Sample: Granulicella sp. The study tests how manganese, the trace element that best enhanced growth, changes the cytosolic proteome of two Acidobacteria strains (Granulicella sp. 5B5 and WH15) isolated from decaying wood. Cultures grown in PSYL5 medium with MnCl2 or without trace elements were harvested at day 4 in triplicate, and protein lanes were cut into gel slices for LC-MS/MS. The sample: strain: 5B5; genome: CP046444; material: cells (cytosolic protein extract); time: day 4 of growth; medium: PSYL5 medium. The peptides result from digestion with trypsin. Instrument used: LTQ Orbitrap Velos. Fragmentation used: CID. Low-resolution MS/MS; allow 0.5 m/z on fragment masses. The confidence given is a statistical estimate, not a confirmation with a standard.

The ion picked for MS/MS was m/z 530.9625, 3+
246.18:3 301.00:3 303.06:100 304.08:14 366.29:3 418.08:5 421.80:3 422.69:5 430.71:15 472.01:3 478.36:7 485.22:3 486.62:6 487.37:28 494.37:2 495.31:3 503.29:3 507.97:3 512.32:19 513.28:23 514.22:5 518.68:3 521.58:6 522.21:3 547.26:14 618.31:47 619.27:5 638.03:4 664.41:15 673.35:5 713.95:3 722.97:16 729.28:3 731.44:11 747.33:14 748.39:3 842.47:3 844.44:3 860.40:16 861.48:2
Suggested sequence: QTAGFLELLAETAVK
How sure: very high, 99%
Mods: none; Precursor error: -0.5 ppm; Matched intensity: 46%; Cleavages seen: 4 of 14; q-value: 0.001; Protein match: Viral histone-like protein (HDF16_003029, A0A7W7ZE98); Measured neutral mass: 1589.866 Da
Fragment matches: y_2 at 246.18, y_7 2+ at 366.29, y_8 2+ at 422.69, b_8 2+ at 430.71, y_9 2+ or b_9 2+ at 487.37, y_5 at 547.26, y_6 or b_6 at 618.31, b_13-H2O 2+ at 664.41, b_14 2+ or y_14-H2O 2+ at 722.97, b_7-H2O at 729.28, y_7 at 731.44, b_7 at 747.33, b_7 13C at 748.39, y_8 at 844.44, b_8 at 860.40, b_8 13C at 861.48